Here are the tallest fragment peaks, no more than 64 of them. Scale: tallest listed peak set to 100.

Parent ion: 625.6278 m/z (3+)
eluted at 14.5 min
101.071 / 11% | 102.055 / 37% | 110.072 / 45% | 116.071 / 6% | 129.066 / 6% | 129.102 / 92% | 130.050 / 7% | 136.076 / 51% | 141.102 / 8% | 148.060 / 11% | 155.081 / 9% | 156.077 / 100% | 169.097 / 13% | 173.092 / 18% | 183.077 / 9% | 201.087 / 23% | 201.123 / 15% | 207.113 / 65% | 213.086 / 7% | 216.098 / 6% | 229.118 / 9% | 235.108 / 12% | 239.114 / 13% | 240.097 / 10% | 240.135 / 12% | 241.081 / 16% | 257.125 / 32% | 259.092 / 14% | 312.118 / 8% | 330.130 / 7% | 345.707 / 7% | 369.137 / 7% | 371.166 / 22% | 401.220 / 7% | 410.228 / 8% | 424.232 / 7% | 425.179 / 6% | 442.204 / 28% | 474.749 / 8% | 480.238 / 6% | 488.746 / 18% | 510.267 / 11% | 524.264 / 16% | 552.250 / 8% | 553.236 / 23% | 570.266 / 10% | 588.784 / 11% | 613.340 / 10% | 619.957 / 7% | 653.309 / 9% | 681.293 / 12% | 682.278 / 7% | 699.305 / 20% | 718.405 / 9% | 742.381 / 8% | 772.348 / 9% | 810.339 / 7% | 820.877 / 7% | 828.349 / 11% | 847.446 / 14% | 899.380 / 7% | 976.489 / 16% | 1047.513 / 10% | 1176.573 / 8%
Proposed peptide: AYKRQAEEAEEQANTH
P(correct): 0.99
Mods: none; Neutral mass: 1873.862 Da; Order not shown by the fragments: A1-Y2, K3-A6
Explained peaks: 156.08 [y1]; 257.13 [y2]; 129.07 [y2++]; 371.17 [y3]; 442.20 [y4]; 570.27 [y5]; 699.31 [y6]; 828.35 [y7]; 899.38 [y8]; 820.88 [y14++]; 235.11 [b2]; 718.41 [b6]; 847.45 [b7]; 424.23 [b7++]; 976.49 [b8]; 488.75 [b8++]; 1047.51 [b9]; 524.26 [b9++]; 1176.57 [b10]; 588.78 [b10++]; 653.31 [b11++]; 239.11 [y2-H2O]; 425.18 [y4-NH3]; 552.25 [y5-H2O]; 553.24 [y5-NH3]; 681.29 [y6-H2O]; 682.28 [y6-NH3]; 810.34 [y7-H2O]; 480.24 [b8-NH3++]; 207.11 [a2]; 619.96 [parent-NH3+++]; 173.09 [int AE-CO]; 183.08 [int AE-H2O]; 201.09 [int AE]; 216.10 [int NT]; 241.08 [int EE-H2O]; 259.09 [int EE]; 312.12 [int AEE-H2O]; 330.13 [int AEE]; 101.07 [immonium Q]; 102.06 [immonium E]; 110.07 [immonium H]; 136.08 [immonium Y]

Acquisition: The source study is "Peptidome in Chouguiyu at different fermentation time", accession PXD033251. This sample is of Siniperca chuatsi origin. Fish homogenised in 0.01 M HCl, ethanol precipitation of protein, desalting, lyophilisation, Oasis HLB and MCX cleanup; Easy-nLC 1200 C18 90 min gradient, Q Exactive HF-X positive mode, m/z 350-1500, data-dependent top-20 MS/MS. Conditions of this sample: material: fermented fish (Chouguiyu); treatment: spontaneous fermentation; time: 8 days fermentation; extract: peptide extract (0.01 M HCl, ethanol deproteinised). The spectra come from peptides that were not subjected to protease digestion. Fragmented using HCD.